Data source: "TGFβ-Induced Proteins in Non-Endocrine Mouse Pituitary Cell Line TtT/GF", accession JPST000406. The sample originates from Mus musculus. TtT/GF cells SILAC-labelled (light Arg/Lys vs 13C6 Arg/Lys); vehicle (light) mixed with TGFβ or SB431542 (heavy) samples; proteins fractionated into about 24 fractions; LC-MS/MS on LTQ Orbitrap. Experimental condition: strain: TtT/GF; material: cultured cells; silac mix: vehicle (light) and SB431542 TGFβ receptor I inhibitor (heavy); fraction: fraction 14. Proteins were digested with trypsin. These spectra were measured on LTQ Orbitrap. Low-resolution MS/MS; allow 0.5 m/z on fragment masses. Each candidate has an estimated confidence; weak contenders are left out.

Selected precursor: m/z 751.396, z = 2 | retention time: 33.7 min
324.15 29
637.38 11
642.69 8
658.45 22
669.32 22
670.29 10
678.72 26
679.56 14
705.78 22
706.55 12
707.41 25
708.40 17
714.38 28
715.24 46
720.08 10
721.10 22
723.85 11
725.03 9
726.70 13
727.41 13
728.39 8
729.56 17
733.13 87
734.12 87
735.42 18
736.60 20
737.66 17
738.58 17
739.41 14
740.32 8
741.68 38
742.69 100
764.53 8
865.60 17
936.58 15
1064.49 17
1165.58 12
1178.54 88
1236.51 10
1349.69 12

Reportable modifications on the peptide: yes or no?
Yes, the peptide bears a heavy SILAC label on K13.

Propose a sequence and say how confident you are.
1. WHNQATGEQIAIK[+6.0201] | 99%

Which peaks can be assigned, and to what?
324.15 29 b2
637.38 11 b5
642.69 8 n/a
658.45 22 y12++
669.32 22 n/a
670.29 10 n/a
678.72 26 n/a
679.56 14 n/a
705.78 22 n/a
706.55 12 n/a
707.41 25 y6
708.40 17 n/a
714.38 28 n/a
715.24 46 n/a
720.08 10 n/a
721.10 22 n/a
723.85 11 n/a
725.03 9 n/a
726.70 13 n/a
727.41 13 n/a
728.39 8 n/a
729.56 17 n/a
733.13 87 n/a
734.12 87 n/a
735.42 18 n/a
736.60 20 n/a
737.66 17 n/a
738.58 17 n/a
739.41 14 n/a
740.32 8 n/a
741.68 38 n/a
742.69 100 precursor-H2O++
764.53 8 y7
865.60 17 y8
936.58 15 y9
1064.49 17 y10
1165.58 12 b10
1178.54 88 y11
1236.51 10 b11
1349.69 12 b12

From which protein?
Inhibitor of nuclear factor kappa-B kinase subunit beta (Ikbkb, O88351), residues 32 to 44.